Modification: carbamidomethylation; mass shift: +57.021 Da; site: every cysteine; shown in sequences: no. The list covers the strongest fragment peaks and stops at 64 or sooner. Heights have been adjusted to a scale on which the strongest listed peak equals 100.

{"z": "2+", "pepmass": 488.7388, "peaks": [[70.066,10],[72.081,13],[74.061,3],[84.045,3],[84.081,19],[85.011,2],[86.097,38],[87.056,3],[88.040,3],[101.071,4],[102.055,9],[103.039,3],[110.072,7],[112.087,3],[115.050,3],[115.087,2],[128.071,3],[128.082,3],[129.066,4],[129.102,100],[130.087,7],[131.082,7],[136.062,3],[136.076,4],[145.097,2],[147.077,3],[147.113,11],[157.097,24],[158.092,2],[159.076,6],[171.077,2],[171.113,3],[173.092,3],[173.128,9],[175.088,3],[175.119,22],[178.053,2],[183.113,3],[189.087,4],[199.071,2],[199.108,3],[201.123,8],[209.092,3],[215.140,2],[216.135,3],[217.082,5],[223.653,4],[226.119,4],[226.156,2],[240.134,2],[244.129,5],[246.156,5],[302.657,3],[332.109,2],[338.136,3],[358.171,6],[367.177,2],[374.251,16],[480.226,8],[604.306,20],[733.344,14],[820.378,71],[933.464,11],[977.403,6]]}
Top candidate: [Carbamyl]-ISEDDKAR, highly likely, 85%
Modifications: carbamylation on the N-terminus; Chemical formula: C38H65N13O17; Precursor error: +0.9 ppm; Explained intensity: 70%; Protein match: Uncharacterized protein YMR295C (YMR295C, Q03559); Position in protein: 27-34; Organism: Saccharomyces cerevisiae; Residues whose order the peaks leave open: none
Peak annotations: 129.102 = a1, 820.378 = y7, 86.097 = imm(L/I), 157.097 = b1, 175.119 = y1, 604.306 = y5, 84.081 = imm(K-17), 374.251 = y3, 733.344 = y6, 102.055 = imm(E), 480.226 = parent-17(2+), 358.171 = y6-18(2+), 217.082 = internal-SE, 246.156 = y2, 244.129 = b2, 226.119 = b2-18, 189.087 = internal-SE-28, 112.087 = imm(R-17), 84.045 = imm(E-18), 302.657 = y5(2+), 216.135 = a2, 88.040 = imm(D), 367.177 = y6(2+), 158.092 = y1-17, 332.109 = internal-SED, 199.071 = internal-SE-18

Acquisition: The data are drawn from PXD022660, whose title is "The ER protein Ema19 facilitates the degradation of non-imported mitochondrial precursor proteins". Species listed for the study: Chlamydomonas reinhardtii and Saccharomyces cerevisiae. Sample conditions: material: cell lysate; medium: full medium with 2% glucose; extract: GFP-Trap co-immunoprecipitation, on-bead tryptic digest. The peptides come from proteins digested with trypsin. Mass spectrometer used: Q Exactive HF. Fragment peaks have been charge-reduced to 1+ wherever their charge could be determined.